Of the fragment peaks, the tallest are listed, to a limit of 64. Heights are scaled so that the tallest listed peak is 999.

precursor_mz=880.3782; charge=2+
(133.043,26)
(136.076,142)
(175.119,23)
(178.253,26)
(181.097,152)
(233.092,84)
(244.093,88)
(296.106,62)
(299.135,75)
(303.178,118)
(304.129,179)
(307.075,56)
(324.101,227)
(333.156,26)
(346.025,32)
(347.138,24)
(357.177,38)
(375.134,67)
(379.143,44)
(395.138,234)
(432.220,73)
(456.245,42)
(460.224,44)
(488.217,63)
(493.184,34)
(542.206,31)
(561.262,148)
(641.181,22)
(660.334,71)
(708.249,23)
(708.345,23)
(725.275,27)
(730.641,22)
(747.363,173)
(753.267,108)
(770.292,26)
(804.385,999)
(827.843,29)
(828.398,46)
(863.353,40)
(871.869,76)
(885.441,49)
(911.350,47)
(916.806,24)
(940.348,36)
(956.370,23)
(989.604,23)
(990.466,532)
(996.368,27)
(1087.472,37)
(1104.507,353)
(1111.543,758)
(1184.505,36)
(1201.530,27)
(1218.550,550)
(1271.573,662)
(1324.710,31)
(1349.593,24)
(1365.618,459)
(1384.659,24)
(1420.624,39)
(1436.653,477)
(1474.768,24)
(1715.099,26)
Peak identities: y1 +R 175.119, y2 +Q 303.178, y3 +E 432.220, y4 +E 561.262, y5 +V 660.334, y6 +S 747.363, y7 +G 804.385, y8 +W 990.466, y9 +N 1104.507, y10 +N 1218.550, y11 +F 1365.618, y12 +A 1436.653, b2 +YC[+57.0215] 324.101, b3 +A 395.138, b4 +F 542.206, b6 +NN 770.292, b7 +W 956.370, y9-17 1087.472, y10-17 1201.530, b6-17 753.267, b8-17 996.368, a2 296.106, parent-17^2 871.869, AFN internal 333.156, C[+57.0215]AF internal 379.143, C[+57.0215]AFN internal 493.184, immonium C(cam) 133.043, immonium Y 136.076
Proposed sequence: YC[+57.0215]AFNNWGSVEEQR
Confidence: 0.99
Formula: C76H106N22O25S | Calculated monoisotopic mass: 1758.7420 Da | Share of listed intensity explained: 63% | Bond coverage: 12 of 13 | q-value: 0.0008 | Protein's organism: Homo sapiens | Precursor neutral mass: 1758.742 Da

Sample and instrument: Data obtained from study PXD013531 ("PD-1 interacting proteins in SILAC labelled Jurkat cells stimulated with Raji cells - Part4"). Source species: Homo sapiens. Recorded for this sample: strain: Jurkat T cells with heavy-labelled Raji B cells; material: PD-1-OST affinity-purified complexes from cell lysate; extract: Strep-Tactin affinity purification. The digestion used trypsin. Spectra from Orbitrap Fusion Lumos. Fragment peaks have been charge-reduced to 1+ wherever their charge could be determined.